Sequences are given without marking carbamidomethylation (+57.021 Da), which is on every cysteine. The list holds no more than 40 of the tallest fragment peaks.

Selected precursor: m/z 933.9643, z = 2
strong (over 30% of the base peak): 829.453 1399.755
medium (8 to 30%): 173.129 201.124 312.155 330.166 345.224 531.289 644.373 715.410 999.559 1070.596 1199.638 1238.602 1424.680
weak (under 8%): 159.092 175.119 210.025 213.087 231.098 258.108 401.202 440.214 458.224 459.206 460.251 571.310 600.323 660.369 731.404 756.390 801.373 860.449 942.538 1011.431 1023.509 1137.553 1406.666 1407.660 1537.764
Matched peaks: 1238.602 (y11); 330.166 (b3); 1424.680 (y12); 312.155 (b3-H2O); 213.087 (b2-H2O); 175.119 (y1); 1137.553 (y10); 860.449 (y8); 1023.509 (y9); 1407.660 (y12-NH3); 731.404 (y7); 231.098 (b2); 1537.764 (y13); 1406.666 (y12-H2O); 660.369 (y6); 159.092 (imm(W))
Peptide: ETVLWTNYEAATEIAR
Confidence: 99%
Mods: none
Calculated mass: 1865.9159 Da
Protein match: Ribonuclease E (rne, P72656)
Species: Synechocystis sp.
Measured neutral mass: 1865.914 Da
Order taken from the database: E1-T2, A11-A15

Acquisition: Species sampled: Synechocystis sp. PCC 6803 substr. GT-I. Conditions of this sample: strain: PCC 6803 substrain GT-I; material: cells; medium: BG-11; setting: turbidostat photobioreactor, artificial day-night light regime, 7% CO2. Cleavage enzyme: trypsin. The instrument in this experiment was Q Exactive HF; ions were fragmented by HCD.